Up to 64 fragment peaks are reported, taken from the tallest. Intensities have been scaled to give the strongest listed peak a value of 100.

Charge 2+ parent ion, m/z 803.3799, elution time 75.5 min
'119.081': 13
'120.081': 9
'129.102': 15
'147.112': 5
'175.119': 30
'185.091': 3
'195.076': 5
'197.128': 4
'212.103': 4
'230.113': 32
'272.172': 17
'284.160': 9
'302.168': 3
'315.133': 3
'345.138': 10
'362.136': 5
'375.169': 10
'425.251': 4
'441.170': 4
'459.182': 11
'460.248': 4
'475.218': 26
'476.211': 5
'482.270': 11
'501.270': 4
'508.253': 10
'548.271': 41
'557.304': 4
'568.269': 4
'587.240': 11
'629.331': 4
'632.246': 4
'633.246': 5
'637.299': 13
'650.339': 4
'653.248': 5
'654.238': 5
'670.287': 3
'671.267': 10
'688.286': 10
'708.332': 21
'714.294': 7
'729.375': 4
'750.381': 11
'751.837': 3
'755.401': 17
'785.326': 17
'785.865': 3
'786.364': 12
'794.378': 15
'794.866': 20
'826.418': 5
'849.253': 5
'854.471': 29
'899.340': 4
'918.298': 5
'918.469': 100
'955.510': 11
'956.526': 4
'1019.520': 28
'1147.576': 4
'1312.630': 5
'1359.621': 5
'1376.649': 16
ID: TQDNQTPIAEM(+15.99)SVR
Chance of being right: 0.99
Molecular formula: C64H108N20O26S | Monoisotopic mass: 1604.7464 Da | Precursor neutral mass: 1604.745 Da | Peptide ends: one end was not made by the enzyme | Stretches of unproven order: T1-Q2, P7-I8, M11-V13
Fragment annotation: 175.119 y1; 212.103 b2-H2O; 230.113 b2; 345.138 b3; 441.170 b4-H2O; 459.182 b4; 508.253 y4; 587.240 b5; 637.299 y5; 671.267 b6-NH3; 688.286 b6; 708.332 y6; 794.378 parent-H2O^2+; 794.866 parent-NH3^2+; 854.471 y8-CH4SO; 918.469 y8; 1019.520 y9; 1147.576 y10; 1359.621 y12-NH3; 1376.649 y12

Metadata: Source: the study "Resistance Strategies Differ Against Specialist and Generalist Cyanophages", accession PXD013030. Conditions of this sample: organism: Synechococcus; treatment: cyanophage infection. enzyme=trypsin. The measurements used Q Exactive as the mass spectrometer and HCD for fragmentation.